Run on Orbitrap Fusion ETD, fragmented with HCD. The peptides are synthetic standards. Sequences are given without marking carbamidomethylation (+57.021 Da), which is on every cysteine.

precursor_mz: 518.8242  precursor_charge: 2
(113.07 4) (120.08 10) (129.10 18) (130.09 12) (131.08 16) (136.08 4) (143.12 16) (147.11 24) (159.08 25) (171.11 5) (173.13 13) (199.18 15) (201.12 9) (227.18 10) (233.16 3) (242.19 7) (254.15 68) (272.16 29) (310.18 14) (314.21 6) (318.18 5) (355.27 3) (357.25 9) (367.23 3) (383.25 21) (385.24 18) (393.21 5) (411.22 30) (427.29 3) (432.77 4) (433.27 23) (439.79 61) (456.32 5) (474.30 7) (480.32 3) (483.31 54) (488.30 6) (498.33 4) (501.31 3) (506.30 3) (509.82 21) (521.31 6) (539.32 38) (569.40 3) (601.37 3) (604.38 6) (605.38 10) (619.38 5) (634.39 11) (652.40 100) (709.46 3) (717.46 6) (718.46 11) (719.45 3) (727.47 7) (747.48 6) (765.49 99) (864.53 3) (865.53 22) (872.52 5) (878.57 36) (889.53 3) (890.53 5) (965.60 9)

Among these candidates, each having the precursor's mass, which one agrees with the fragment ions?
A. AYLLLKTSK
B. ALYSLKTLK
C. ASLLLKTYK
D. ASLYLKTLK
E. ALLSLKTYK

Candidate C. Ion types: b and y; matched: 4 for A, 4 for B, 17 for C, 10 for D and 11 for E.

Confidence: confident
Peak assignments: 147.11 = y(1), 310.18 = y(2), 411.22 = y(3), 539.32 = y(4), 652.40 = y(5), 765.49 = y(6), 383.25 = y(6)^2, 878.57 = y(7), 439.79 = y(7)^2, 965.60 = y(8), 483.31 = y(8)^2, 159.08 = b(2), 272.16 = b(3), 385.24 = b(4), 498.33 = b(5), 727.47 = b(7), 890.53 = b(8), 129.10 = y(1)-H2O, 130.09 = y(1)-NH3, 393.21 = y(3)-H2O, 521.31 = y(4)-H2O, 634.39 = y(5)-H2O, 747.48 = y(6)-H2O, 474.30 = y(8)-H2O^2, 254.15 = b(3)-H2O, 367.23 = b(4)-H2O, 480.32 = b(5)-H2O, 709.46 = b(7)-H2O, 872.52 = b(8)-H2O, 131.08 = a(2), 357.25 = a(4), 509.82 = precursor-H2O^2, 173.13 = internal SL-CO, 199.18 = internal LL-CO, 201.12 = internal SL, 227.18 = internal LL, 242.19 = internal LK, 314.21 = internal SLL, 355.27 = internal LLK, 427.29 = internal SLLL, 456.32 = internal LLKT, 506.30 = internal LKTY, 136.08 = Imm-Y
Probably mixed in: GIFITRTVK/2 at m/z 517.82, with 171.11 = b(2), 318.18 = b(3), 604.38 = y(5), 717.46 = y(6), 864.53 = y(7)